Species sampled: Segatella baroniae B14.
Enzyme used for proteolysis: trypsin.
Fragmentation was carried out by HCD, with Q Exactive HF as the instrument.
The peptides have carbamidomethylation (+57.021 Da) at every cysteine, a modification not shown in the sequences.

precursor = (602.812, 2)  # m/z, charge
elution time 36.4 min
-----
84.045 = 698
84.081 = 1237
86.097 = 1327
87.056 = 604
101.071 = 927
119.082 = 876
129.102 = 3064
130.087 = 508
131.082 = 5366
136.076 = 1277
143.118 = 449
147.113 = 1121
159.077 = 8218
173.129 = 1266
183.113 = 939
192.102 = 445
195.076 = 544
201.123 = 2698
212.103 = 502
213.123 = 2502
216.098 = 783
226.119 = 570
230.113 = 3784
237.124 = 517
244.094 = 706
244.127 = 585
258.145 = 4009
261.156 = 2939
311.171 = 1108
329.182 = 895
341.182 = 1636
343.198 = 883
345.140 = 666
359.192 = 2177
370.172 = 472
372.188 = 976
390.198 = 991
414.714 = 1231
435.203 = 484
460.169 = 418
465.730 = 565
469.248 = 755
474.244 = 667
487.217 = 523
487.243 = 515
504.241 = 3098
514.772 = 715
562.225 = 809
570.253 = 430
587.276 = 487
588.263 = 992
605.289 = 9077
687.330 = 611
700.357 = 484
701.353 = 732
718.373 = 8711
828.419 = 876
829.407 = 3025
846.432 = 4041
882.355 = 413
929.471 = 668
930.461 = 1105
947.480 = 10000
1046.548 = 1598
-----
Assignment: SAVTQITNENK, 99%
PTMs: none
Matched intensity: 89%
Backbone bonds with an ion: 9 of 10
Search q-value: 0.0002
Protein: Prolyl oligopeptidase family protein (PBR_2222, D8DWZ4)
Protein positions: 413-423
Measured neutral mass: 1203.609 Da
Peak assignments: 147.11 -> y1, 261.16 -> y2, 390.20 -> y3, 504.24 -> y4, 605.29 -> y5, 718.37 -> y6, 846.43 -> y7, 947.48 -> y8, 474.24 -> y8(2+), 1046.55 -> y9, 159.08 -> b2, 258.15 -> b3, 359.19 -> b4, 129.10 -> y1-H2O, 130.09 -> y1-NH3, 244.13 -> y2-NH3, 372.19 -> y3-H2O, 487.22 -> y4-NH3, 587.28 -> y5-H2O, 588.26 -> y5-NH3, 700.36 -> y6-H2O, 701.35 -> y6-NH3, 828.42 -> y7-H2O, 829.41 -> y7-NH3, 414.71 -> y7-H2O(2+), 929.47 -> y8-H2O, 930.46 -> y8-NH3, 465.73 -> y8-NH3(2+), 514.77 -> y9-H2O(2+), 341.18 -> b4-H2O, 131.08 -> a2, 173.13 -> internal VT-CO, 183.11 -> internal VT-H2O, 201.12 -> internal VT, 212.10 -> internal TQ-H2O, 216.10 -> internal TN, 230.11 -> internal TQ, 244.09 -> internal NE, 311.17 -> internal VTQ-H2O, 329.18 -> internal VTQ, 343.20 -> internal TQI, 345.14 -> internal TNE, 84.05 -> imm. E-H2O, 84.08 -> imm. K-NH3, 86.10 -> imm. L/I, 87.06 -> imm. N, 101.07 -> imm. Q